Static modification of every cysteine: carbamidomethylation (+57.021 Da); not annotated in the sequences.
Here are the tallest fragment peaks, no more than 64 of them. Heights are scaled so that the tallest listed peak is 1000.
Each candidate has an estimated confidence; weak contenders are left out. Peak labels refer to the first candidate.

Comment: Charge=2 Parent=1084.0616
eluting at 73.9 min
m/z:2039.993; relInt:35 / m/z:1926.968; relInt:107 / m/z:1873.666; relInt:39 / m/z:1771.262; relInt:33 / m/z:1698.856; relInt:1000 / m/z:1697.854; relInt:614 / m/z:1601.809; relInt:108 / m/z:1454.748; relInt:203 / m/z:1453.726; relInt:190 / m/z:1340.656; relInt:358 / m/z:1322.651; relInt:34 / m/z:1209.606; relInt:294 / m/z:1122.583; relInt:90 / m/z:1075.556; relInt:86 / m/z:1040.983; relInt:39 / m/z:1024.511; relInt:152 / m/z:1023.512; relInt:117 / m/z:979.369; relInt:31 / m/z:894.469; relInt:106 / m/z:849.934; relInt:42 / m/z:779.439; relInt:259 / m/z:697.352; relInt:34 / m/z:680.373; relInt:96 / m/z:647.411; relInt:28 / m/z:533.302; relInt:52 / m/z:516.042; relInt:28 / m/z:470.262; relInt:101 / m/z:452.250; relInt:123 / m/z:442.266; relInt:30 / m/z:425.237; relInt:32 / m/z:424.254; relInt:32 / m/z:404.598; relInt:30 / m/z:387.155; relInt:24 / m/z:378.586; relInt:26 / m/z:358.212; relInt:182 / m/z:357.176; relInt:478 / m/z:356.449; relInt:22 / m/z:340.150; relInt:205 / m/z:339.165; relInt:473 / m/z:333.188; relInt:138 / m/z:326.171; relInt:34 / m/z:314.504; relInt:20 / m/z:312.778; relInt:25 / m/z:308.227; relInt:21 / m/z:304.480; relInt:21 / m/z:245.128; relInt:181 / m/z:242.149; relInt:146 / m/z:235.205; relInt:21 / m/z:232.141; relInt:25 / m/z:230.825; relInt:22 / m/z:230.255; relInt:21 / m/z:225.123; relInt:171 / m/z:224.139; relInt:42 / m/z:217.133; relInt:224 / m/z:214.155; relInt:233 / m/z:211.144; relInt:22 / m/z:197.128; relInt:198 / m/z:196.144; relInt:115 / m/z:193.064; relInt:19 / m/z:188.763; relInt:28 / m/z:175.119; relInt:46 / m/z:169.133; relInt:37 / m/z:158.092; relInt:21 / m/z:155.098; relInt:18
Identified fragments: 175.119 (y1+); 232.141 (y2+); 333.188 (y3+); 533.302 (y5+); 680.373 (y6+); 779.439 (y7+); 894.469 (y8+); 1023.512 (y9+); 1122.583 (y10+); 1209.606 (y11+); 1340.656 (y12+); 1453.726 (y13+); 1697.854 (y15+); 242.149 (b2+); 357.176 (b3+); 470.262 (b4+); 158.092 (y1-NH3+); 1322.651 (y12-H2O+); 224.139 (b2-H2O+); 225.123 (b2-NH3+); 339.165 (b3-H2O+); 340.150 (b3-NH3+); 452.250 (b4-H2O+); 697.352 (b6-NH3+); 214.155 (a2+); 442.266 (a4+); 1075.556 (parent-NH3++); 211.144 (int LP); 217.133 (int PF-CO); 245.128 (int PF); 326.171 (int DLP); 358.212 (int LPF); 1698.856 (y15+ iso1)
Putative peptide: QIDLPFLMSVEDVFSITGR, 0.99
Mods: none
Chemical formula: C98H155N23O30S
Intensity explained: 80%
Bonds covered: 15 of 18

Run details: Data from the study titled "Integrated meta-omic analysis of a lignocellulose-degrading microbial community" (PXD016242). The sample: organism: SEM1b microbial consortium (Ruminiclostridium thermocellum, Coprothermobacter proteolyticus, Methanothermobacter thermautotrophicus and others); material: cells from culture; medium: spruce cellulose medium; time: 13 h. Proteolysis was carried out with trypsin. Spectra from Q Exactive, fragmentation method HCD.